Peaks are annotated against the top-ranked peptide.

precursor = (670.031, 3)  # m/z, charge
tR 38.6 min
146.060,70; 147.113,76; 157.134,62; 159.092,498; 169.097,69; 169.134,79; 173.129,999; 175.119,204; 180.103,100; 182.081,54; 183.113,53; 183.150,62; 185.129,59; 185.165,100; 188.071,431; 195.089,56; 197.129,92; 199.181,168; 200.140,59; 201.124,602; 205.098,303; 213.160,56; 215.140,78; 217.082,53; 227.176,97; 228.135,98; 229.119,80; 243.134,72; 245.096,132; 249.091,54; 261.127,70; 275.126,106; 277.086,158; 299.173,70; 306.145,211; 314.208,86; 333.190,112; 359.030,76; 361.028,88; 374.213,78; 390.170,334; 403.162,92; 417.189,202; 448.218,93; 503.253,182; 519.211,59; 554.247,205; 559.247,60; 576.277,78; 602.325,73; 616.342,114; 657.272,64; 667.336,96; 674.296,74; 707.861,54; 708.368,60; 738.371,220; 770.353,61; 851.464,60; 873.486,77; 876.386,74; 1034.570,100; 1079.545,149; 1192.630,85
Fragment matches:
- 417.19: y4
- 554.25: y5
- 667.34: y6
- 738.37: y7
- 851.46: y8
- 1079.55: y10
- 1192.63: y11
- 201.12: b2
- 314.21: b3
- 205.10: y2-H2O
- 183.11: b2-H2O
- 173.13: a2
- 299.17: int. NIA
- 374.21: int. IIM(ox)
- 390.17: int. IM(ox)E
- 503.25: int. IIM(ox)E
Best candidate: TVIIM(ox)ELINNIALHHGGF
Certainty: 99%
Chemical formula: C91H146N24O25S
Calculated monoisotopic mass: 2007.0612 Da
Cleavages seen: 9 of 17
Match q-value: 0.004

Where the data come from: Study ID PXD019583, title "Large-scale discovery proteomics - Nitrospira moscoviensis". Biological source: Nitrospira moscoviensis. Sample details: strain: M-1; genome: NZ_CP011801.1; material: cells; medium: NOB mineral salts medium with nitrite; setting: membrane bioreactor, steady state; extract: membrane protein fraction (DDM solubilised). Digestion enzyme: trypsin. Measurements were performed with Q Exactive as the instrument.